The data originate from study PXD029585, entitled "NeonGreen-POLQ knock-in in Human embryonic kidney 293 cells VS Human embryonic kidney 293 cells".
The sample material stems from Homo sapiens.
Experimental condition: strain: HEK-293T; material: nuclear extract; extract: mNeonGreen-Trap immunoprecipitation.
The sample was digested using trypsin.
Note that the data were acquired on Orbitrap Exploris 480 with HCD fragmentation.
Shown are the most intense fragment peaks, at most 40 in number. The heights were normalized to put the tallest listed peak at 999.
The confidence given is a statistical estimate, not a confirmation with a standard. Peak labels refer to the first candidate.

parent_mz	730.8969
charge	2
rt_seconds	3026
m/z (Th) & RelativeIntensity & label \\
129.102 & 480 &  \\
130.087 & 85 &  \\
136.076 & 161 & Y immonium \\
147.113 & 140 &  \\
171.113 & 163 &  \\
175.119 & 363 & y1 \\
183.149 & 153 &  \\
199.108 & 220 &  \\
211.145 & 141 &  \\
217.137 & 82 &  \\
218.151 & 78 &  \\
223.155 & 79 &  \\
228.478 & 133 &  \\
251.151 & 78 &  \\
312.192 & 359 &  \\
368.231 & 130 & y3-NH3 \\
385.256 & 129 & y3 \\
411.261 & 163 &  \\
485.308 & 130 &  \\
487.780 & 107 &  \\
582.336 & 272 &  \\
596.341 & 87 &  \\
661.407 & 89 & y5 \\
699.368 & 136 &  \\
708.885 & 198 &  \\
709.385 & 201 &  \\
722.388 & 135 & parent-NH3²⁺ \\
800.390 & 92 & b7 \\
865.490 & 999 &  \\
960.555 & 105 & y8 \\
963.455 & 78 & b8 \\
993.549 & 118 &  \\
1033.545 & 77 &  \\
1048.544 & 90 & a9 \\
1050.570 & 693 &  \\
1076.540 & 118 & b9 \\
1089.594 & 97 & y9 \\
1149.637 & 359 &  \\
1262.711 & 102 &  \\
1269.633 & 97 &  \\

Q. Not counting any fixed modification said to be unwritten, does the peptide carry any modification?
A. Modifications to report: none.

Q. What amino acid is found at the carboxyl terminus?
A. Arginine, R.

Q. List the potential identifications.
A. TNREGLEYIPLR
Probability: 99%

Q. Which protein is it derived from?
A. Delta(24)-sterol reductase (DHCR24, Q15392), residues 314 to 325.